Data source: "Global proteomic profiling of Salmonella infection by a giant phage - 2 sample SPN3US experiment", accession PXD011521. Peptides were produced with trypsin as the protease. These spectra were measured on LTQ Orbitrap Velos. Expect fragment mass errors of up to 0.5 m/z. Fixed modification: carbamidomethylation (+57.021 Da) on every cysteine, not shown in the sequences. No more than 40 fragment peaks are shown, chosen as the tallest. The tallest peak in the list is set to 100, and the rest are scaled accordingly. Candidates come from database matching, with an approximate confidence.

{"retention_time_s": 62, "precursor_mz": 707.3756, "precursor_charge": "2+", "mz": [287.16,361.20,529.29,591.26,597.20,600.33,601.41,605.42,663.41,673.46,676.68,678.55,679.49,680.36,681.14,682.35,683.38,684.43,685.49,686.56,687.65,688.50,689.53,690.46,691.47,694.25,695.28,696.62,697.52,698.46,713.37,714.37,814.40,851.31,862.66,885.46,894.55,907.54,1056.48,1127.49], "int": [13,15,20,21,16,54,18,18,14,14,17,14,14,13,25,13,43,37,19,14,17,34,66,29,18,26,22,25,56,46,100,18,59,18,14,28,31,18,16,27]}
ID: [Delta:H(2)C(2)]-LFAGNATPELAQR
Confidence: 35%
Could also be: none
Annotation: {"713.37": "y6", "814.40": "y7", "600.33": "b6", "683.38": "b7-H2O", "885.46": "y8", "1127.49": "y11", "529.29": "b5", "601.41": "b6 iso1", "714.37": "y6 iso1", "1056.48": "y10", "287.16": "b2"}